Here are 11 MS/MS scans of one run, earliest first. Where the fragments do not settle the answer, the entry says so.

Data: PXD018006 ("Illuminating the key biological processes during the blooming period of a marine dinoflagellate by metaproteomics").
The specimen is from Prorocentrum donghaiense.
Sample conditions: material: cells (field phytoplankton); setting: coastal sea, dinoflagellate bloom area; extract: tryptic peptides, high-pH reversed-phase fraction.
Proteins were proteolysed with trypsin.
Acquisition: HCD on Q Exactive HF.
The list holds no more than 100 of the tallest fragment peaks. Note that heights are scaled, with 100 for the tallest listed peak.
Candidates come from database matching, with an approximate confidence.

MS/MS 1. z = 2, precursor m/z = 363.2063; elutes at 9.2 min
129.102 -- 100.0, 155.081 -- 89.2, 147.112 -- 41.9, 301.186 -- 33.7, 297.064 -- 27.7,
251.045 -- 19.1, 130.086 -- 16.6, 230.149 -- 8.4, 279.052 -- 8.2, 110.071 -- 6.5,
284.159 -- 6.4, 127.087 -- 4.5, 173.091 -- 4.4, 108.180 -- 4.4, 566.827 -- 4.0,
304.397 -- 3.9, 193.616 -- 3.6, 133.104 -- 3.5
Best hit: no reliable match

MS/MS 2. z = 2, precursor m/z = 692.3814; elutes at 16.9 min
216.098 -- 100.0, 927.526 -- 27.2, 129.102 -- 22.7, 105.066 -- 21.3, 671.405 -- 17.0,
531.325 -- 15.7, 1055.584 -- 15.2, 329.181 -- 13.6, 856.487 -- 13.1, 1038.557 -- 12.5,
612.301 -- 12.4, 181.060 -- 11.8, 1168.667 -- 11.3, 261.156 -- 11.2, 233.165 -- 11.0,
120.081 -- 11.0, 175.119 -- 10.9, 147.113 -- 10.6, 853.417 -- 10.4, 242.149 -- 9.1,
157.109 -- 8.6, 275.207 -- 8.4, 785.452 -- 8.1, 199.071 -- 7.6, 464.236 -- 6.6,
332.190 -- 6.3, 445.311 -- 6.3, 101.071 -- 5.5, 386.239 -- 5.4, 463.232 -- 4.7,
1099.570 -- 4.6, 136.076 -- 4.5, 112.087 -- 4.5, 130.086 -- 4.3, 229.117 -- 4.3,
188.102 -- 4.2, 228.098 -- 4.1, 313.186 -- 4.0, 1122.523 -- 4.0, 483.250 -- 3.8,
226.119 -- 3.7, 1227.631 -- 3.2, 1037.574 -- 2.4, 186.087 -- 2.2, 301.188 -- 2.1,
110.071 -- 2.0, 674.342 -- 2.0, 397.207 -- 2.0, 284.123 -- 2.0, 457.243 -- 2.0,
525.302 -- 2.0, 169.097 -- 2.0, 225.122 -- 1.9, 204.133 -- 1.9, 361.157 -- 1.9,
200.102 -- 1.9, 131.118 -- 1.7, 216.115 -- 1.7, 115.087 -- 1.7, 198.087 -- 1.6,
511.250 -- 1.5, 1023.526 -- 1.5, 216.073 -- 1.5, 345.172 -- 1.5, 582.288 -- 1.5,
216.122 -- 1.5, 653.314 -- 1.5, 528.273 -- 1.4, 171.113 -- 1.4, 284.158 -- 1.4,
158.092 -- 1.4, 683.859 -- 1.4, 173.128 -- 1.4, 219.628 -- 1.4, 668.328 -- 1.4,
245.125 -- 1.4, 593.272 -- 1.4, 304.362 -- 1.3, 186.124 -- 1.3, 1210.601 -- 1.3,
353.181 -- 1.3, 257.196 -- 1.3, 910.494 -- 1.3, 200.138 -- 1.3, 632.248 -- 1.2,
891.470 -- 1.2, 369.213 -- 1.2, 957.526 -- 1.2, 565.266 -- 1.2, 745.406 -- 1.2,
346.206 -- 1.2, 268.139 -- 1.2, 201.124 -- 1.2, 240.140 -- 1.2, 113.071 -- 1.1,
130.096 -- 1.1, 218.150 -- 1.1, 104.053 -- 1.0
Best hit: SLAGGAASRRAGGPR (more likely than not, 75%)
Fragment matches: 175.119 (y1); 856.487 (y8); 201.124 (b2); 329.181 (b4); 457.243 (b6); 528.273 (b7); 927.526 (b10); 1055.584 (b12); 157.109 (y1-H2O); 158.092 (y1-NH3); 910.494 (b10-NH3); 1037.574 (b12-H2O); 1038.557 (b12-NH3); 173.128 (a2); 301.188 (a4); 683.859 (precursor-NH3^2+); 112.087 (imm. R-NH3)

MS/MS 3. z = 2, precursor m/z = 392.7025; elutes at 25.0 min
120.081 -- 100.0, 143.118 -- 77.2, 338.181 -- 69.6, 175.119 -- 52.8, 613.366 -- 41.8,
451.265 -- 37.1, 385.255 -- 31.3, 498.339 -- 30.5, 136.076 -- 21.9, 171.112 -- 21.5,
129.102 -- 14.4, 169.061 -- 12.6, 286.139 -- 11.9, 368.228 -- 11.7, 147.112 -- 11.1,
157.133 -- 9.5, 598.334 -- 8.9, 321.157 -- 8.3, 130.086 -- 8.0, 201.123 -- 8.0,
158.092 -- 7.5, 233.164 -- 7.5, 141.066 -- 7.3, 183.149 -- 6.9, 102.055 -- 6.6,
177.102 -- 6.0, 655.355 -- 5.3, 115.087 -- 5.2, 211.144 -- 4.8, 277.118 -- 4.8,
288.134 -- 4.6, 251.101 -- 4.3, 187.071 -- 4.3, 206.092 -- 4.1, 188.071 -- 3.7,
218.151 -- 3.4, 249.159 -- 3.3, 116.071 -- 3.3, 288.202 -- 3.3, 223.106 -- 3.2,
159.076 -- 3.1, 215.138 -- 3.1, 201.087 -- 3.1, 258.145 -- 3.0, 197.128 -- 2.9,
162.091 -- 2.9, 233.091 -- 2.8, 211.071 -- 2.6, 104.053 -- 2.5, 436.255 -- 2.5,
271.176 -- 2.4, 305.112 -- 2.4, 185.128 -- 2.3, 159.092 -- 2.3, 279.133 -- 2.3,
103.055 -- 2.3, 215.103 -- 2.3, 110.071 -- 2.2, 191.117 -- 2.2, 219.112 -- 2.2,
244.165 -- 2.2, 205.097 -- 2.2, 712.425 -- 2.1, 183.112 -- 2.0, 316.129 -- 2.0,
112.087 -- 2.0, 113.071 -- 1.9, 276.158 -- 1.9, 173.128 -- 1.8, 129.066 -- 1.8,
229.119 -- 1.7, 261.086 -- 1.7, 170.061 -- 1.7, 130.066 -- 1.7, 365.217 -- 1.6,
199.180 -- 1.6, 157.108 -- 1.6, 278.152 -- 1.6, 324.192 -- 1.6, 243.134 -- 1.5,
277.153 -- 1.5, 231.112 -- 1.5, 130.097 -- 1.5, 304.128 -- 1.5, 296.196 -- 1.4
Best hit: unassigned

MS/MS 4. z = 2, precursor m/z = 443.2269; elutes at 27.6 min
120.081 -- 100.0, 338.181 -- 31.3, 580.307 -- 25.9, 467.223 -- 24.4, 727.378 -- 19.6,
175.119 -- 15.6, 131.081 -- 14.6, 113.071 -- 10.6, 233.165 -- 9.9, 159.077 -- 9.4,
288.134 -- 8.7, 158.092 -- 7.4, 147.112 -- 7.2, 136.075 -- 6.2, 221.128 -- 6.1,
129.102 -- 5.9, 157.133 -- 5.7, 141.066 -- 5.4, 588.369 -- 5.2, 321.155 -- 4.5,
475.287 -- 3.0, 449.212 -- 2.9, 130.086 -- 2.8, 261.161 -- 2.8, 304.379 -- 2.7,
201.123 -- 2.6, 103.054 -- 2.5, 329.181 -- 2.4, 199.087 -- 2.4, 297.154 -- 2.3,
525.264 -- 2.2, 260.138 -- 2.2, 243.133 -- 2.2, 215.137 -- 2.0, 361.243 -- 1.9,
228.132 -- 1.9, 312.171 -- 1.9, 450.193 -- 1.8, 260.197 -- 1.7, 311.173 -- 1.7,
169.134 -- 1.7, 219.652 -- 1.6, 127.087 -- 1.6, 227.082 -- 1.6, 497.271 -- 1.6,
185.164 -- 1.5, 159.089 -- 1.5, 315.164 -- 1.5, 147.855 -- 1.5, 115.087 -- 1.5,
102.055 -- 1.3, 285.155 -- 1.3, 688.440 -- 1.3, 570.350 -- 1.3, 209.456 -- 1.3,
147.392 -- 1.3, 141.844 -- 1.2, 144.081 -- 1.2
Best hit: GTFLEYR (highly likely, 85%)
Modifications: none
Fragment matches: 175.119 (y1); 338.181 (y2); 467.223 (y3); 580.307 (y4); 727.378 (y5); 159.077 (b2); 158.092 (y1-NH3); 321.155 (y2-NH3); 449.212 (y3-H2O); 450.193 (y3-NH3); 141.066 (b2-H2O); 288.134 (b3-H2O); 131.081 (a2); 215.137 (internal LE-CO); 233.165 (internal FL-CO); 243.133 (internal LE); 261.161 (internal FL); 102.055 (imm. E); 120.081 (imm. F); 136.075 (imm. Y)

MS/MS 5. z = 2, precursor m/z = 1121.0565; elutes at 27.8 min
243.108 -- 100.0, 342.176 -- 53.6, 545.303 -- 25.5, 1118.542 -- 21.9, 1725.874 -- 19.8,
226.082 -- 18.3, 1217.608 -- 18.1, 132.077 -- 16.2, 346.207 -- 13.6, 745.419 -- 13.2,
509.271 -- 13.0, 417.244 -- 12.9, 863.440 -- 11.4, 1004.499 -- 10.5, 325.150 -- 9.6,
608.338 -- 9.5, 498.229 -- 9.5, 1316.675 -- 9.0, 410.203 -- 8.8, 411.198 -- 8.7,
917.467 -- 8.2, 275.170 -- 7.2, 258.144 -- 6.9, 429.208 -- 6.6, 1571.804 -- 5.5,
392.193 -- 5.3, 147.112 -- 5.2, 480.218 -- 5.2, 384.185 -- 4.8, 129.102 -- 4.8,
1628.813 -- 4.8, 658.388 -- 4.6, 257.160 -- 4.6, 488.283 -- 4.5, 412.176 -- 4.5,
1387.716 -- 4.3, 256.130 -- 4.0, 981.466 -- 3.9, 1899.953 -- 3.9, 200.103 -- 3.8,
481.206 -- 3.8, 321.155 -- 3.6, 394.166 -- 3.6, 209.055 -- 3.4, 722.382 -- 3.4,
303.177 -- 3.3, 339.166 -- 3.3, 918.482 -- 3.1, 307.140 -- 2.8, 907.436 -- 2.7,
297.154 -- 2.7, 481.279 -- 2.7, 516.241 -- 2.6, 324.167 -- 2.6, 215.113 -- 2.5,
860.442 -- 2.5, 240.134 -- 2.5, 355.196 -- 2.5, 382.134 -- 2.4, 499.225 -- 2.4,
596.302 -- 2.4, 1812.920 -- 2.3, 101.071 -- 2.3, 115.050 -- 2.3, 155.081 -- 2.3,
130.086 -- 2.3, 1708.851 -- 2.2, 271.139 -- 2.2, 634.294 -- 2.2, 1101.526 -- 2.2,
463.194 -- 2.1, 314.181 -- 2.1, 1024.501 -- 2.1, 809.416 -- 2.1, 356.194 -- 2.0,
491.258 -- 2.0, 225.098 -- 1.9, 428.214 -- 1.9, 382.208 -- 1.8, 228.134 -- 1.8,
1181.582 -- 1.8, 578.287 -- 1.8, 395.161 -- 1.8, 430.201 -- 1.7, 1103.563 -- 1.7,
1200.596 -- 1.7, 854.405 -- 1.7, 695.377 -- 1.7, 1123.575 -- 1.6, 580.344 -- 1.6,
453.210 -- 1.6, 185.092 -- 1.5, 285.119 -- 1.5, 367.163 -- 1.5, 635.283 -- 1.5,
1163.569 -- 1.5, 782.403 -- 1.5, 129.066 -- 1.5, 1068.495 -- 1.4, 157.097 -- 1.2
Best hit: not identified

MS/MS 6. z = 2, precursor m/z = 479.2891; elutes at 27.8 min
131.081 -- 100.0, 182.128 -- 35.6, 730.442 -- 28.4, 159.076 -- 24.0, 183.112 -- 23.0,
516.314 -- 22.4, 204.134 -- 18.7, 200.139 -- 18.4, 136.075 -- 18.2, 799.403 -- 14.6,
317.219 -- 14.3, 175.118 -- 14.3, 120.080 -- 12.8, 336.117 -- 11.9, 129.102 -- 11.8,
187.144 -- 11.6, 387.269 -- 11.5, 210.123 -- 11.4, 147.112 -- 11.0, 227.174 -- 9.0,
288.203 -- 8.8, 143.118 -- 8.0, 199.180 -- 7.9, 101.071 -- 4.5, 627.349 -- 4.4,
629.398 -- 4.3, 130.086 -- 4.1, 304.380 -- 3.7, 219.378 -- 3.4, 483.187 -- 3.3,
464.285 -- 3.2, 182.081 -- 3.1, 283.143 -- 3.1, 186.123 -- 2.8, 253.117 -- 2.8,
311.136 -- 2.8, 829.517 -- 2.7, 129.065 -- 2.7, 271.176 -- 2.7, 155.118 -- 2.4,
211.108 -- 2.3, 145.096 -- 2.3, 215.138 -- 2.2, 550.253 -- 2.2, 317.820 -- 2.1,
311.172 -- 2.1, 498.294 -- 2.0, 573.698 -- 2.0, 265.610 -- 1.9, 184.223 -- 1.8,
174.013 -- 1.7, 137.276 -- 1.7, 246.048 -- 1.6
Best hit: QVTIEVIR (almost certain, 99%)
Modifications: none
Fragment matches: 175.118 (y1); 288.203 (y2); 387.269 (y3); 516.314 (y4); 629.398 (y5); 730.442 (y6); 829.517 (y7); 271.176 (y2-NH3); 498.294 (y4-H2O); 210.123 (b2-H2O); 211.108 (b2-NH3); 311.172 (b3-H2O); 101.071 (a1); 200.139 (a2)

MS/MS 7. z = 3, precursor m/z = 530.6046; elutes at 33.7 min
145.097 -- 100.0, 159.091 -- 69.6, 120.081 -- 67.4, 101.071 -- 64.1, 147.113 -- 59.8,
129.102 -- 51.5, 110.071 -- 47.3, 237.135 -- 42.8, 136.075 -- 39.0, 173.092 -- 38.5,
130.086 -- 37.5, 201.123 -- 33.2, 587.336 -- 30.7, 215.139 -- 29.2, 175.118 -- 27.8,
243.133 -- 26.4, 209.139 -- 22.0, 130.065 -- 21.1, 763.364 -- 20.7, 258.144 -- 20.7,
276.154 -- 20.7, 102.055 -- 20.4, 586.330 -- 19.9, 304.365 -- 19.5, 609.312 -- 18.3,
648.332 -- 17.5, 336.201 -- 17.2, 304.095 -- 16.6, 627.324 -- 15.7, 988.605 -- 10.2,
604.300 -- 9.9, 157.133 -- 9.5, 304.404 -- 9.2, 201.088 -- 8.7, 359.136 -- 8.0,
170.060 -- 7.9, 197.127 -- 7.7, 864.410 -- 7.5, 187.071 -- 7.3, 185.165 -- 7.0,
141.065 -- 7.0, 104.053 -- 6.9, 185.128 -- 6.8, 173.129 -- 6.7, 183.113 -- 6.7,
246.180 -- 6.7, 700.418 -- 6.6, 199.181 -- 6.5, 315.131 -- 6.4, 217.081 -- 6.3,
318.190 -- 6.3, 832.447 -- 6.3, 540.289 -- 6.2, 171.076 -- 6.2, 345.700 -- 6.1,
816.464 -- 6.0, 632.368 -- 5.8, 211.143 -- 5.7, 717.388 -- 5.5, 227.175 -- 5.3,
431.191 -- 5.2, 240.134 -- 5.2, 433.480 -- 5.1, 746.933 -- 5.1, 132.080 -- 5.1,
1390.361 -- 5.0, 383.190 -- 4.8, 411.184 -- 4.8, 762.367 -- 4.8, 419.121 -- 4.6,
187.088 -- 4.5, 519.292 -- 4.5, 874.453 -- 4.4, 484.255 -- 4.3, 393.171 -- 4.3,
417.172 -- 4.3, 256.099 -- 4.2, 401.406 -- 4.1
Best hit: HVVFGSVSEGMDVVK (almost certain, 99%)
Modifications: none
Fragment matches: 147.113 (y1); 246.180 (y2); 173.129 (y3^2+); 648.332 (y6); 864.410 (y8); 237.135 (b2); 336.201 (b3); 540.289 (b5); 627.324 (b6); 129.102 (y1-H2O); 130.086 (y1-NH3); 318.190 (b3-H2O); 609.312 (b6-H2O); 209.139 (a2); 304.095 (internal GMD); 102.055 (imm. E); 104.053 (imm. M); 110.071 (imm. H); 120.081 (imm. F)

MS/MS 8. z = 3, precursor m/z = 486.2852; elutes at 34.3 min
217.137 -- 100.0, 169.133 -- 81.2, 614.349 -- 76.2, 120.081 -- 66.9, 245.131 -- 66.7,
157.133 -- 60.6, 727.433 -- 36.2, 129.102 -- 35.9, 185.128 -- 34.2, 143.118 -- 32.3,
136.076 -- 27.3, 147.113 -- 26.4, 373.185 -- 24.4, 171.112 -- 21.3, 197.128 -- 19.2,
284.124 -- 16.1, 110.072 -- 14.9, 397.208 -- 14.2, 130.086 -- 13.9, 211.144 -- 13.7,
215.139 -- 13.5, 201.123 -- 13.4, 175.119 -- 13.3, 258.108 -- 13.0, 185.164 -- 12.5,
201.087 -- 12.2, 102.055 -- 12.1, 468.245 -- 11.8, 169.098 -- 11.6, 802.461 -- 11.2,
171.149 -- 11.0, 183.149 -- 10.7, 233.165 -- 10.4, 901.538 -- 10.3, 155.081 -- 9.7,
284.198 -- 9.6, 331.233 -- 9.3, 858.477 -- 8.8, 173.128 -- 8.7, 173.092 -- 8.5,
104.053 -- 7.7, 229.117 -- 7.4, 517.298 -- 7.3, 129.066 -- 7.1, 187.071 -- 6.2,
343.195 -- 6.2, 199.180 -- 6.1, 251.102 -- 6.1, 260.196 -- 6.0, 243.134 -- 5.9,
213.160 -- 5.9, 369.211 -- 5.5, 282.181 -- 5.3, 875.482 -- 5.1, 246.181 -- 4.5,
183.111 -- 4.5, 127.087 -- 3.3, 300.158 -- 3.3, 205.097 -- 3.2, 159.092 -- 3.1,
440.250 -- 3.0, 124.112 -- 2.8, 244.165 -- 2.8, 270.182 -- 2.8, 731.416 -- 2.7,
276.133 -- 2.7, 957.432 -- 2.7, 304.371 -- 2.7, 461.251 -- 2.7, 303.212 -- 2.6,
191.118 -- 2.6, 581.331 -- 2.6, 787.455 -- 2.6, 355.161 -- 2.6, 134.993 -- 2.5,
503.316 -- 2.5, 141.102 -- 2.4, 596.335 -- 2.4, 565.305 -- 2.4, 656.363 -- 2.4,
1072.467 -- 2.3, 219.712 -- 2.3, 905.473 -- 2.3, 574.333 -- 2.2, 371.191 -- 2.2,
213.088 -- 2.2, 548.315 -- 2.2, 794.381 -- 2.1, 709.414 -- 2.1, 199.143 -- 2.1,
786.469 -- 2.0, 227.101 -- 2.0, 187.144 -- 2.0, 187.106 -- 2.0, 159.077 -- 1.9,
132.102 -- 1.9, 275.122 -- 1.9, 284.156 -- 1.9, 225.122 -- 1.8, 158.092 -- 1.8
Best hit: unassigned

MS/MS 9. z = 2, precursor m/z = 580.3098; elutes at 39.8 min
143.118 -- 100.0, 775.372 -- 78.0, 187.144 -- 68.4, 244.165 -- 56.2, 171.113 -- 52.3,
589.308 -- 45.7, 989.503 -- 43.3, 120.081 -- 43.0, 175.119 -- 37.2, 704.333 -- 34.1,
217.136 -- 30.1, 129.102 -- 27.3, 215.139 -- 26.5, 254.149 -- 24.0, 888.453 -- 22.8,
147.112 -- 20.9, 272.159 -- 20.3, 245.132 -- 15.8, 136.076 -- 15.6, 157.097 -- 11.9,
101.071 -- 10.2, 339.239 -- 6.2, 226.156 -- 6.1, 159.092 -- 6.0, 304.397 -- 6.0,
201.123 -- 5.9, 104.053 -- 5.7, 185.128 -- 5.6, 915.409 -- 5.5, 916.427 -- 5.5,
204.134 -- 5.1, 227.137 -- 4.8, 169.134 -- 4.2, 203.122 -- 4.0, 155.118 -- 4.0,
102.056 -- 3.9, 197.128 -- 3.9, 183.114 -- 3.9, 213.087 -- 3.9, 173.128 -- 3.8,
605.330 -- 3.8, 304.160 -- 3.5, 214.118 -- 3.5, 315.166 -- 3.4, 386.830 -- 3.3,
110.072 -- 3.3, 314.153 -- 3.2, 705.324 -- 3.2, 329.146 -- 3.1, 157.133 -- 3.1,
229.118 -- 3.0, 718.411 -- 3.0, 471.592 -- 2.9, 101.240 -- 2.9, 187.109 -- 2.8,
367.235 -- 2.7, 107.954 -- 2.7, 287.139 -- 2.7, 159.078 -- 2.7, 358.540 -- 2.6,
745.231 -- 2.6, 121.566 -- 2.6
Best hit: AVTLADWVER (almost certain, 98%)
Modifications: none
Fragment matches: 175.119 (y1); 304.160 (y2); 589.308 (y4); 704.333 (y5); 775.372 (y6); 888.453 (y7); 989.503 (y8); 171.113 (b2); 272.159 (b3); 254.149 (b3-H2O); 367.235 (b4-H2O); 143.118 (a2); 244.165 (a3); 157.133 (internal LA-CO); 173.128 (internal VT-CO); 183.114 (internal VT-H2O); 185.128 (internal LA); 187.144 (internal TL-CO); 197.128 (internal TL-H2O); 201.123 (internal VT); 215.139 (internal TL); 229.118 (internal VE); 102.056 (imm. E); 159.092 (imm. W)

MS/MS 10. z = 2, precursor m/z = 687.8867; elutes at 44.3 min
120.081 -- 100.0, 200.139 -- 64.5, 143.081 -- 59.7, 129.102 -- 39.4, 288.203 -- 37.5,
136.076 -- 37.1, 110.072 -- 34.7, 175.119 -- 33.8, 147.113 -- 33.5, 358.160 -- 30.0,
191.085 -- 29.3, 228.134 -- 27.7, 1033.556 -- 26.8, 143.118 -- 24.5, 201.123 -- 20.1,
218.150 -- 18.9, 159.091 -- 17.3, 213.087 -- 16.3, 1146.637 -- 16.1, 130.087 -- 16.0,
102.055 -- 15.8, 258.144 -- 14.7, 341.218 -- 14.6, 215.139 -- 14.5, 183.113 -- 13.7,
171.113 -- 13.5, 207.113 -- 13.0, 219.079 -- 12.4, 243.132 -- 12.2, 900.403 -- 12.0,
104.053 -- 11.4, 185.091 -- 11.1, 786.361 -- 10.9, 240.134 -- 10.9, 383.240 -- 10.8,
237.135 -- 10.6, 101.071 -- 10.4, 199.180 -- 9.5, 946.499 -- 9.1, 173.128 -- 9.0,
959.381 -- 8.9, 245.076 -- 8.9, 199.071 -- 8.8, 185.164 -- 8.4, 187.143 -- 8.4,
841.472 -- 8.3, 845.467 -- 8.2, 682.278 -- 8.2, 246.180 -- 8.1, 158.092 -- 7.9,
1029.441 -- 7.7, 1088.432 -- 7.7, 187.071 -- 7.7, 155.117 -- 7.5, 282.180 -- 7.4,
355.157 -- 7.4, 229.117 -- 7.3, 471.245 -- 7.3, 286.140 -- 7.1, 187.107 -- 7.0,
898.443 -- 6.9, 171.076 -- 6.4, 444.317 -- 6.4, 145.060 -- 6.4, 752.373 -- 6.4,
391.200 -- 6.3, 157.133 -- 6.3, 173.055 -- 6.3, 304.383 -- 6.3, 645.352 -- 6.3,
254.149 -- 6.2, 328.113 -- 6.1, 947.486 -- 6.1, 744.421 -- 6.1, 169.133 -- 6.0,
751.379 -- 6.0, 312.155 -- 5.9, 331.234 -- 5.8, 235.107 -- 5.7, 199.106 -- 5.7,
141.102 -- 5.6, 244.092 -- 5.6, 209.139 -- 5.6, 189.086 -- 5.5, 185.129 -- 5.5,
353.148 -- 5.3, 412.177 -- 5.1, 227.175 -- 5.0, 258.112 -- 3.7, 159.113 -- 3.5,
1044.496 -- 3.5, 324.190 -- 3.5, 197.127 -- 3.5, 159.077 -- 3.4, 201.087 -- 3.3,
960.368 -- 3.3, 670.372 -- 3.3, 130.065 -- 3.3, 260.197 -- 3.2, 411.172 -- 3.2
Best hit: no peptide assigned

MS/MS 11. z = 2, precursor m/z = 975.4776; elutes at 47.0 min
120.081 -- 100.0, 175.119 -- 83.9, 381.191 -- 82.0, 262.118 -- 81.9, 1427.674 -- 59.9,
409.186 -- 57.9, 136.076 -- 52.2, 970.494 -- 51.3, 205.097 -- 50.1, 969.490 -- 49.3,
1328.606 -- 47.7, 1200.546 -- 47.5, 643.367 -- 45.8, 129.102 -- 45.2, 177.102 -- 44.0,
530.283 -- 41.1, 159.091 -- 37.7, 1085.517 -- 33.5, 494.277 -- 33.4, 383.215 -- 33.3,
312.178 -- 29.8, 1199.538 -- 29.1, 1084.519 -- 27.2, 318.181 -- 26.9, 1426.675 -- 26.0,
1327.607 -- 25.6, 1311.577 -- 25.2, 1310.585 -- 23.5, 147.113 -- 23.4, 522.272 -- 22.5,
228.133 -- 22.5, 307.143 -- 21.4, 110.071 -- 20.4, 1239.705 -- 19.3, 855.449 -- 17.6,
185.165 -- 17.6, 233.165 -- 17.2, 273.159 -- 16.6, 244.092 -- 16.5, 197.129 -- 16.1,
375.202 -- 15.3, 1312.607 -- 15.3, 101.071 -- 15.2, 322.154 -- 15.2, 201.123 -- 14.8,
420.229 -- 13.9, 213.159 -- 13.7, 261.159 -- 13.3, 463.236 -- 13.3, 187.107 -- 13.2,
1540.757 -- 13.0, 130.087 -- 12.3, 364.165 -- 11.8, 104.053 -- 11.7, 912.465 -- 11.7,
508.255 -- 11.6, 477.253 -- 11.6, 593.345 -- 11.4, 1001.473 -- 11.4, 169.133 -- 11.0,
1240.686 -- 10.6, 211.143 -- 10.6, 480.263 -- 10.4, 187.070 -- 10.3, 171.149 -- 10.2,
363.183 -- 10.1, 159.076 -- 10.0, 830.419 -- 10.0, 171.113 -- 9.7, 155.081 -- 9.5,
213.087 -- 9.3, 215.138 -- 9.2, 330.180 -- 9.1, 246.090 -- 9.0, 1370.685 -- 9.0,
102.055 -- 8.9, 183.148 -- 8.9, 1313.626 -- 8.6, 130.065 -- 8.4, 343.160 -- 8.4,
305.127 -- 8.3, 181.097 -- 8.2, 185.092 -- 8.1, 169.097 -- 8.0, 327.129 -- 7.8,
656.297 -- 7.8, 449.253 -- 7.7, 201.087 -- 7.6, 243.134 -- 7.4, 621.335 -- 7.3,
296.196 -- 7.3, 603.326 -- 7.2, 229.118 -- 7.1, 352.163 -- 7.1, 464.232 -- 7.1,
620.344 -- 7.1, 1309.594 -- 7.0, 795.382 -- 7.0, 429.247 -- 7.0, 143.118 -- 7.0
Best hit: unidentified